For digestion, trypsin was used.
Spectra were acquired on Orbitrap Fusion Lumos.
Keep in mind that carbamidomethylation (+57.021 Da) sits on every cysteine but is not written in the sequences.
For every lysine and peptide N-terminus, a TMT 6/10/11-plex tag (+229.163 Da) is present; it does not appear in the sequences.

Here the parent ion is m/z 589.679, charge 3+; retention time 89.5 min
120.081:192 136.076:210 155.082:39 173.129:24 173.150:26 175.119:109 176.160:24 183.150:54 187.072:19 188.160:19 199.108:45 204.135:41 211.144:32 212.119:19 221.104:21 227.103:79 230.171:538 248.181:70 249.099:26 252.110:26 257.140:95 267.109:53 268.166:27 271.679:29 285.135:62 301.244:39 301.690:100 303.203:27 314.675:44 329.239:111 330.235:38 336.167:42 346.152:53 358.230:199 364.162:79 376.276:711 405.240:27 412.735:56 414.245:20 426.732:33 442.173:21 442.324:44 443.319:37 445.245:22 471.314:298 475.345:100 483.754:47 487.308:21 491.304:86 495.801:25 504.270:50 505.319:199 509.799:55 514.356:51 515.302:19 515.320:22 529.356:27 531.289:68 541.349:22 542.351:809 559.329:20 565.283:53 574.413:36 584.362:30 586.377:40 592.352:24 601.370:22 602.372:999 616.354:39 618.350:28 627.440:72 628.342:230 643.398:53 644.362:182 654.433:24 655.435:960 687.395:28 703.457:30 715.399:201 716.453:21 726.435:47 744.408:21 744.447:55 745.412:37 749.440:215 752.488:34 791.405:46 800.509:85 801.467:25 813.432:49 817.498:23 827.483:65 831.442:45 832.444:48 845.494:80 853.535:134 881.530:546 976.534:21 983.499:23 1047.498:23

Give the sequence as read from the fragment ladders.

For precursor m/z 589.679 and charge 3+: neutral mass 1766.015 Da.

From the C-terminus, the y series, with water plus one proton (19.018) as its origin:
y1 376.276: +357.258 = K(+229.16)
y2 505.319: +129.043 = E
y3 602.372: +97.053 = P
y4 749.440: +147.068 = F
Intact peptide (MH+) less the final y ion: 1017.58 = residues not identified by this step

The b ions, taken from the N-terminus, build up from a proton (1.007):
b1 358.230: +357.223 = Q with the terminal +229.16
b2 471.314: +113.084 = L/I
b3 542.351: +71.037 = A
b4 655.435: +113.084 = L/I
b5 752.488: +97.053 = P
b6 881.530: +129.042 = E

Across the two ladders, b 881.530 to the complement of y 749.440: 137.06 = H

The spectrum matches QLALPEHFPEK, whose calculated mass is 1766.013 Da. The masses do not tell L from I, so that choice is not read from the ladders.

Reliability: 99%
Matched peaks:
602.372 y3
655.435 b4
542.351 b3
376.276 y1
881.530 b6
230.171 whole tag
471.314 b2
749.440 y4
358.230 b1
505.319 y2
120.081 immonium F
853.535 a6
301.690 y3 2+
257.140 int. HF-CO
227.103 int. PE
364.162 int. PEH
627.440 a4
285.135 int. HF
509.799 b7 2+
183.150 int. LP-CO
267.109 int. EH
346.152 int. PEH-H2O
514.356 a3
199.108 int. PE-CO
330.235 a1
443.319 a2
752.488 b5
211.144 int. LP
584.362 y3-H2O
249.099 int. EH-H2O
487.308 y2-H2O